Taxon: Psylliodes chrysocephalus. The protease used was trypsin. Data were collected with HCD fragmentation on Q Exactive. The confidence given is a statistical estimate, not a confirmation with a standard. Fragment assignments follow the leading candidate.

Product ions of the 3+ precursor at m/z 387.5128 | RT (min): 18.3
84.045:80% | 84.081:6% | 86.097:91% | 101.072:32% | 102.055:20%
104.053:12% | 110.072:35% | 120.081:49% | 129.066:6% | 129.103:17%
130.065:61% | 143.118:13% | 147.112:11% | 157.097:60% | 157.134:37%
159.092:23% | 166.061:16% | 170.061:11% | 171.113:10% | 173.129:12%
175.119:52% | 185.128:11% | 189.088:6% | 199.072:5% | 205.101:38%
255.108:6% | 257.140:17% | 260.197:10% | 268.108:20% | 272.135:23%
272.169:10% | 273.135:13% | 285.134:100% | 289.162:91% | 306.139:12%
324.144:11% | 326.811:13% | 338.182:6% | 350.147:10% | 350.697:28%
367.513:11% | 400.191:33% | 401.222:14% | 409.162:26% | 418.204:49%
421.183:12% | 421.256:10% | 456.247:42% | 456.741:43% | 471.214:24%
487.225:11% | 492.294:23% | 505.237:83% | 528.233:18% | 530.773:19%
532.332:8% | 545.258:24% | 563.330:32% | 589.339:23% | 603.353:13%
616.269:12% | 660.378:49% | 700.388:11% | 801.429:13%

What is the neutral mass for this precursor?
Neutral mass = 3 × (m/z − 1.00728) = 1159.517 Da.

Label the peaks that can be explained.
175.12 is y1+, 289.16 is y2+, 418.20 is y3+, 505.24 is y4+, 285.13 is b2+, 471.21 is b3+, 528.23 is b4+, 272.14 is y2-NH3+, 400.19 is y3-H2O+, 487.23 is y4-H2O+, 616.27 is y5-NH3+, 257.14 is a2+, 84.05 is Imm-E-H2O, 101.07 is Imm-Q, 102.06 is Imm-E, 110.07 is Imm-H, 120.08 is Imm-F, 159.09 is Imm-W

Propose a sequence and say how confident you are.
FHWGQSENR, confident

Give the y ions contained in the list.
y1, y2, y3 and y4.